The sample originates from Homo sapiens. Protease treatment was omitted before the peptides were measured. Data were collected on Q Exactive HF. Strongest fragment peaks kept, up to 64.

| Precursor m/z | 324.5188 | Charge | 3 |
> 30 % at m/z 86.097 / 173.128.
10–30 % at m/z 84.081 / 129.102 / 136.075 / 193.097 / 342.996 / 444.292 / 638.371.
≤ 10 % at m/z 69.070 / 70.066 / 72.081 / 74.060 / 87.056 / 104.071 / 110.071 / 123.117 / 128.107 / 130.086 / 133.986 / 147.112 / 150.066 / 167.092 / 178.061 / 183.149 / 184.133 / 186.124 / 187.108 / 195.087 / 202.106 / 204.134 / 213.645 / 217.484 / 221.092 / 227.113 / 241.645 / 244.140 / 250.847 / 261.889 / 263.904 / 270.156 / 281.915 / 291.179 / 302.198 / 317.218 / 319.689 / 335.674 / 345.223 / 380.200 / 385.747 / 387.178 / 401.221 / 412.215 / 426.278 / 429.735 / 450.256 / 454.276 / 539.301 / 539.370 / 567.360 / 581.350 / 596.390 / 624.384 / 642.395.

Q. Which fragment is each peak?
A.
m/z 345.223: y3
m/z 444.292: y4
m/z 581.350: y5
m/z 291.179: y5^2
m/z 638.371: y6
m/z 319.689: y6^2
m/z 401.221: y7^2
m/z 429.735: y8^2
m/z 426.278: y4-H2O
m/z 167.092: internal-GH-CO
m/z 193.097: internal-GY-CO
m/z 195.087: internal-GH
m/z 221.092: internal-GY
m/z 450.256: internal-GHVR
m/z 72.081: immonium V
m/z 86.097: immonium L/I
m/z 110.071: immonium H
m/z 136.075: immonium Y

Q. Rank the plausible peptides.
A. IGYGHVRAV
ID confidence: secure

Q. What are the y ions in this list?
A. y3, y4, y5, y6, y7 and y8.

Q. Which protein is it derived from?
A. Ubiquitin carboxyl-terminal hydrolase 9X (USP9X, Q93008), residues 1162 to 1170; number of other genes with the same peptide: 1.